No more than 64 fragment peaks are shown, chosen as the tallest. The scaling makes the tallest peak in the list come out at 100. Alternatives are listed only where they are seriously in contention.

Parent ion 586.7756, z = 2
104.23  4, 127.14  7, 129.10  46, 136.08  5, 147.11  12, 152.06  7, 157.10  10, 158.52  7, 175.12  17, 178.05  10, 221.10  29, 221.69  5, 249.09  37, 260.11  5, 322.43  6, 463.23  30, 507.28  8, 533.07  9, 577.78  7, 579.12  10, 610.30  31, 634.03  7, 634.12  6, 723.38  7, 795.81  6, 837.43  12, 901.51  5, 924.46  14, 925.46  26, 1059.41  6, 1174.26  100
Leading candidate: M(ox)TSNLFGMQK (confidence 0.99)
Monoisotopic mass: 1171.5366 Da
Precursor mass error: +0.1 ppm
Bond coverage: 6 of 9
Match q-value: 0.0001
Protein's organism: Escherichia coli
Order not fixed by the main ion series: M1-T2, G7-Q9
Annotation: 147.11 [y1] | 463.23 [y4] | 610.30 [y5] | 723.38 [y6] | 837.43 [y7] | 924.46 [y8] | 249.09 [b2] | 129.10 [y1-H2O] | 221.10 [a2] | 577.78 [precursor-H2O++]

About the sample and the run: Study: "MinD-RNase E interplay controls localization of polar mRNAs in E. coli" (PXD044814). Sampled organism(s): Escherichia coli. Recorded for this sample: strain: chi1488 (minicell-producing); material: minicells (cell poles); extract: anti-GFP pull-down of MS2-GFP-bound RNA, on-bead tryptic digest. Digestion: trypsin. Mass spectrometer: Q Exactive Plus. Fragment m/z values are singly charged equivalents where a charge could be assigned, and as recorded otherwise.